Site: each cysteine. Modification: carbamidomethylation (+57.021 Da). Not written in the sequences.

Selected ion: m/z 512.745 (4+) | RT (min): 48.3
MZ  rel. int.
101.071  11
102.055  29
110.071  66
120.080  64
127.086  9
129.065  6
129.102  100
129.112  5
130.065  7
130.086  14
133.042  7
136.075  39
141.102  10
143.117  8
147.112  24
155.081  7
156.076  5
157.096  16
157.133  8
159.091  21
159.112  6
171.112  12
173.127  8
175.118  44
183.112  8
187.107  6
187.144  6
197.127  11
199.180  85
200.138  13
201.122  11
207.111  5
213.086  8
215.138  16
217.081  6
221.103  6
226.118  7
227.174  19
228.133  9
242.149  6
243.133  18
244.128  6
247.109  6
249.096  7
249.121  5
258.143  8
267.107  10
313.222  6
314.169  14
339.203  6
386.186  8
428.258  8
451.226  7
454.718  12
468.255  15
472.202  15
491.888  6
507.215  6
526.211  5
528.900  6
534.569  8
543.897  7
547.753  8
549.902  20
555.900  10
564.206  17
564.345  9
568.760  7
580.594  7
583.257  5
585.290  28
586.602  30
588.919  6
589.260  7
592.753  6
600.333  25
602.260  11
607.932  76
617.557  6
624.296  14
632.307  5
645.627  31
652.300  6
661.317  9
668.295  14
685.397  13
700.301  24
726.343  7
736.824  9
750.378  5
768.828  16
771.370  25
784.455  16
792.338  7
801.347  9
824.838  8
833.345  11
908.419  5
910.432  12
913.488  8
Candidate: LLGVEHSQM[Oxidation]EHWLCHR
ID confidence: 99%
Modified residues: oxidation on M9; Molecular formula: C88H134N28O25S2; Backbone bonds with an ion: 12 of 15; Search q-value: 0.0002; Protein: Unconventional myosin-Vb (MYO5B, Q9ULV0); Location: 364-379; Organism: Homo sapiens; Neutral mass: 2046.951 Da; Order not shown by the fragments: S7-Q8, M9-E10, C14-H15
Peak annotations:
| m/z | ion |
|---|---|
| 175.12 | y1 |
| 472.20 | y3 |
| 585.29 | y4 |
| 771.37 | y5 |
| 386.19 | y5^2+ |
| 908.42 | y6 |
| 454.72 | y6^2+ |
| 592.75 | y8^2+ |
| 700.30 | y10^2+ |
| 768.83 | y11^2+ |
| 833.35 | y12^2+ |
| 555.90 | y12^3+ |
| 588.92 | y13^3+ |
| 607.93 | y14^3+ |
| 645.63 | y15^3+ |
| 227.17 | b2 |
| 736.82 | y11-CH4SO^2+ |
| 801.35 | y12-CH4SO^2+ |
| 824.84 | y12-NH3^2+ |
| 199.18 | a2 |
| 101.07 | imm Q |
| 102.06 | imm E |
| 110.07 | imm H |
| 129.11 | imm R |
| 133.04 | imm C(cam) |
| 159.09 | imm W |

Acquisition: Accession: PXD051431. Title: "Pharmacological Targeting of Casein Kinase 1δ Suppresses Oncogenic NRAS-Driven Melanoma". Species sampled: Homo sapiens. The study asks how oncogenic NRAS Q61 mutants are stabilised in melanoma and identifies CK1δ and the deubiquitinase USP46 as regulators. Tandem affinity purification coupled to mass spectrometry was used to find interactors of FLAG-S-tagged NRAS Q61R and USP46, compared with an empty vector control, in melanoma cells. The sample: material: cells; treatment: bait: FLAG-S-USP46; extract: tandem affinity purification (anti-FLAG then S-protein). Proteins were cut into peptides with trypsin. Fragment spectra were generated by HCD and measured on Q Exactive.